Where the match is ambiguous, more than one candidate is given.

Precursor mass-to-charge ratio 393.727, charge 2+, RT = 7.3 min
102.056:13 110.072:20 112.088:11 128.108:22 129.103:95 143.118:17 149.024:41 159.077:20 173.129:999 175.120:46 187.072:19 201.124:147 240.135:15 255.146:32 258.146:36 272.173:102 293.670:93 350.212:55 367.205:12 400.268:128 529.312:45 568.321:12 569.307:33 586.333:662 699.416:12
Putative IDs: {"SLGEKPR": 0.99}
PTMs: none
Calculated monoisotopic mass: 785.4396 Da
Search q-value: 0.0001
Protein's organism: Homo sapiens
Precursor neutral mass: 785.439 Da
Order taken from the database: none
Ions assigned: a2 at 173.129, y5 at 586.333, b2 at 201.124, y3 at 400.268, y2 at 272.173, y5++ at 293.670, y6++ at 350.212, y1 at 175.120, y4 at 529.312, b3 at 258.146, y5-NH3 at 569.307, y2-NH3 at 255.146, int. GE-CO at 159.077, int. GE at 187.072, b3-H2O at 240.135, imm. E at 102.056, y5-H2O at 568.321, y6 at 699.416, imm. R-NH3 at 112.088

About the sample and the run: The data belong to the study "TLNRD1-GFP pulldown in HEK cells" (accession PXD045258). Sample organism: Homo sapiens. Sample conditions: strain: HEK293T; material: cell lysate; genotype: transient expression of GFP-TLNRD1; treatment: GFP-TLNRD1 bait; medium: DMEM with 10% fetal bovine serum; extract: GFP-Trap pulldown. Protease used: trypsin. Instrument and fragmentation method: Orbitrap Fusion Lumos, HCD.